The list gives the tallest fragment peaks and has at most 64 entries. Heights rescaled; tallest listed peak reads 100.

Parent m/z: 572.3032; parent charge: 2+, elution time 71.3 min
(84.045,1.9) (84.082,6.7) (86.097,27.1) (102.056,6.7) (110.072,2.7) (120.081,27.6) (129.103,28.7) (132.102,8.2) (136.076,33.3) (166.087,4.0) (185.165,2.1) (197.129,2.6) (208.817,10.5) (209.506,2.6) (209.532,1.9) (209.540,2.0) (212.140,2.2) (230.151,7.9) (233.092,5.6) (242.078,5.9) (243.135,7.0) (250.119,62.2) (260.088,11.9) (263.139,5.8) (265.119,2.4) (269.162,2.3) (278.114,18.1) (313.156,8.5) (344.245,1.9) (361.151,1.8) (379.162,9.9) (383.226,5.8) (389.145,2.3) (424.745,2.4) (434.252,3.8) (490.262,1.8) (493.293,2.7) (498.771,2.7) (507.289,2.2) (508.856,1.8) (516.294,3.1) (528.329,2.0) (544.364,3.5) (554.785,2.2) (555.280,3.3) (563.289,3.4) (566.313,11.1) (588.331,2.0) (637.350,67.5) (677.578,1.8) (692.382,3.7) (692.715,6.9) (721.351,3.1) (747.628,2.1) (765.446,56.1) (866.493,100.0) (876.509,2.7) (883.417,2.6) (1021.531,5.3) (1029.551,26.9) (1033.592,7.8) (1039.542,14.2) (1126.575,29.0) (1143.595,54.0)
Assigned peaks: 166.09 y1 | 566.31 y4 | 637.35 y5 | 765.45 y6 | 383.23 y6^2+ | 866.49 y7 | 1029.55 y8 | 278.11 b2 | 379.16 b3 | 424.75 y7-18^2+ | 361.15 b3-18 | 250.12 a2 | 1143.60 precursor | 212.14 int. TK-18 | 230.15 int. TK | 265.12 int. YT | 84.08 immonium K-17 | 86.10 immonium L/I | 120.08 immonium F | 136.08 immonium Y
Call: NYTKAMRLF (99%)
Modified residues: none
Theoretical neutral mass: 1142.5906 Da
Precursor mass error: +1.0 ppm
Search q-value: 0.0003
Observed mass: 1142.592 Da
Residues whose order the peaks leave open: M6-L8

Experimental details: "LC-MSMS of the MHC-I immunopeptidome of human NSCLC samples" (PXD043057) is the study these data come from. The material is from Homo sapiens. The sample: material: lung tumor tissue; clinical group: non-small cell lung carcinoma; extract: MHC class I immunoprecipitation (W6/32), eluted peptides. Digestion: none; peptides measured without protease treatment. The mass spectrometer used for acquisition was orbitrap.